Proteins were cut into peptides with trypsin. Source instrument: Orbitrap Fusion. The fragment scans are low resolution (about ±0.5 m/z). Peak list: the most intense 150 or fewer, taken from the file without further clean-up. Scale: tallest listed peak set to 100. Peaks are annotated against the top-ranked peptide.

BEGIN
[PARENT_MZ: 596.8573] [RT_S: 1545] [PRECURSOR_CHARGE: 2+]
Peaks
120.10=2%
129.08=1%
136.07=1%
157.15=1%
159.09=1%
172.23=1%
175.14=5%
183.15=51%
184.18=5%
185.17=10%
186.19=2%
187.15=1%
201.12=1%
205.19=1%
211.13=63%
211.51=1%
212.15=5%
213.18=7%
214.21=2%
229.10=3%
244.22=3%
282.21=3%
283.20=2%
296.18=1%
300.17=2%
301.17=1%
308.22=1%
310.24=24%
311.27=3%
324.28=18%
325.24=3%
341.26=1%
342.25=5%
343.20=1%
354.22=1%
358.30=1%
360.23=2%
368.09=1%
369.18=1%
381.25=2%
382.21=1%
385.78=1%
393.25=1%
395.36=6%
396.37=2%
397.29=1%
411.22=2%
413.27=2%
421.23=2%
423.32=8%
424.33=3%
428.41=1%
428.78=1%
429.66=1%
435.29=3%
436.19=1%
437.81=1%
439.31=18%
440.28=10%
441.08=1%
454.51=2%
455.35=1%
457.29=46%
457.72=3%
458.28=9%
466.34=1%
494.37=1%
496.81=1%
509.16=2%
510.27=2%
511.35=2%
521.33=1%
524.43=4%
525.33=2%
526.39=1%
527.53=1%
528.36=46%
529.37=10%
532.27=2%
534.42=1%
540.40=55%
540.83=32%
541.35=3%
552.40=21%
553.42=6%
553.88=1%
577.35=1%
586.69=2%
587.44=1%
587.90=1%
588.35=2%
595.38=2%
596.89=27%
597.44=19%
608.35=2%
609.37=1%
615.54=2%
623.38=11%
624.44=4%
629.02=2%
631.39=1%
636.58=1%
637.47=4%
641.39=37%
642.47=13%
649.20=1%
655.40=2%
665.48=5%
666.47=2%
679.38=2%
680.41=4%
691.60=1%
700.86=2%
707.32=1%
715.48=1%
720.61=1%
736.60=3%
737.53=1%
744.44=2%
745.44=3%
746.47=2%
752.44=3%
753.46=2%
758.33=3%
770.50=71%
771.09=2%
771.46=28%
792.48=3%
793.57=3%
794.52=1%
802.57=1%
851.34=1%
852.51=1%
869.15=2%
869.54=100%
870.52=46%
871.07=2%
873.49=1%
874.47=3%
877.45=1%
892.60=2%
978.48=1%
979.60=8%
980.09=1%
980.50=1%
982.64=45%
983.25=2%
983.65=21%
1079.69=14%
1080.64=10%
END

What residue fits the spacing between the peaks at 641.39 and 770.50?
Gap: 129.11 | Match: glutamate (E) | Residue mass: 129.04

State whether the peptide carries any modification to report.
None to report.

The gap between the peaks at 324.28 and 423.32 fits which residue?
Gap: 99.04 | Match: valine (V) | Residue mass: 99.07

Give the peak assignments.
y1 +R at 175.14, y4 +PGQ at 457.29, y5 +A at 528.36, y6 +L at 641.39, y7 +E at 770.50, y8 +V at 869.54, y8^2+ at 435.29, y9 +I at 982.64, y10 +P at 1079.69, y10^2+ at 540.40, b2 +IP at 211.13, b3 +I at 324.28, b4 +V at 423.32, b5 +E at 552.40, b6 +L at 665.48, b7 +A at 736.60, y3-18 at 342.25, y4-18 at 439.31, y6-18 at 623.38, y7-18 at 752.44, a2 at 183.15, a4 at 395.36, a5 at 524.43, a6 at 637.47, b4 isotope at 424.33, y5 isotope at 529.37, b5 isotope at 553.42, y6 isotope at 642.47, b6 isotope at 666.47, b7 isotope at 737.53, y8 isotope at 870.52, y10 isotope at 1080.64

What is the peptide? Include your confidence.
  IPIVELAPGQR | 0.99

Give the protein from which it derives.
DNA-directed RNA polymerase subunit Rpo3 (rpo3, A9A5C5), residues 137 to 147.

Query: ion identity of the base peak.
The peak at m/z 869.54 is the ion y8, which here means the last 8 residues (VELAPGQR), charge 1+.